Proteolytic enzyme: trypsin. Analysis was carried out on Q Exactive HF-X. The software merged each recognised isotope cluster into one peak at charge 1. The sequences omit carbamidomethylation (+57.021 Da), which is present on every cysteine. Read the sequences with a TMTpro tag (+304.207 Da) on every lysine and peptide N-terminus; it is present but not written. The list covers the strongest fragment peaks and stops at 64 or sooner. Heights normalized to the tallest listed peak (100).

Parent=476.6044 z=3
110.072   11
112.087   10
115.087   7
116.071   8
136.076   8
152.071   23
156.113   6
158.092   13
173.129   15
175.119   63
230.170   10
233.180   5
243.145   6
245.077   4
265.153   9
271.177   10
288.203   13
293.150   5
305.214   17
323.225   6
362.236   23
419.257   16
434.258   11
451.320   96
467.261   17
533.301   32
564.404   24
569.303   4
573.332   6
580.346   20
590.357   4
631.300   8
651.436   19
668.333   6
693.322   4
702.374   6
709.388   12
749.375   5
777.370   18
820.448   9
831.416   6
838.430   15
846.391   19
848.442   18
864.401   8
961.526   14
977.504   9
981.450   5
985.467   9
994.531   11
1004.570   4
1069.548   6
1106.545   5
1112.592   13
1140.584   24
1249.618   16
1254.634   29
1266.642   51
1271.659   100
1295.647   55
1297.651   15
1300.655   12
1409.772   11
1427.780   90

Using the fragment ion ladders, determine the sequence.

For the precursor at m/z 476.6044 in charge state 3+, the neutral mass is 1426.791 Da.

y series, read from the C-terminus, beginning at water plus a proton (19.018):
y1 451.320: +432.302 = K(+304.21)
y2 564.404: +113.084 = L/I
y3 651.436: +87.032 = S
What remains between the final y ion and the whole peptide (MH+)? 776.36 = an open gap

Reading from the N-terminal end, the b series starts at a proton (1.007):
b1 362.236: +361.229 = G with the terminal +304.21
b2 419.257: +57.021 = G
b3 533.301: +114.044 = N
b5 777.370: +244.069 = perhaps D + E, or M(+15.99) + P (order unknown)
b6 864.401: +87.031 = S
Interval from the last b ion to the full peptide (MH+ less H2O): 545.39 = perhaps K(+304.21) + L/I (order unknown)

These singly charged ions give only part of the sequence: GGN[244.069]SLK. Leu and Ile weigh the same, so both are written L.

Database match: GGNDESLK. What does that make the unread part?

The gap of 244.069 is DE, calculated 244.070.
The whole peptide comes to 1426.791 Da, against 1426.791 measured.

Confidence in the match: firm
Identified fragments: y1+ 451.320 | prec+ 1427.780 | b3+ 533.301 | y2+ 564.404 | b1+ 362.236 | y3+ 651.436 | b6-H2O+ 846.391 | b5+ 777.370 | tag ion 305.214 | b2+ 419.257 | b4-NH3+ 631.300 | b6+ 864.401 | a5+ 749.375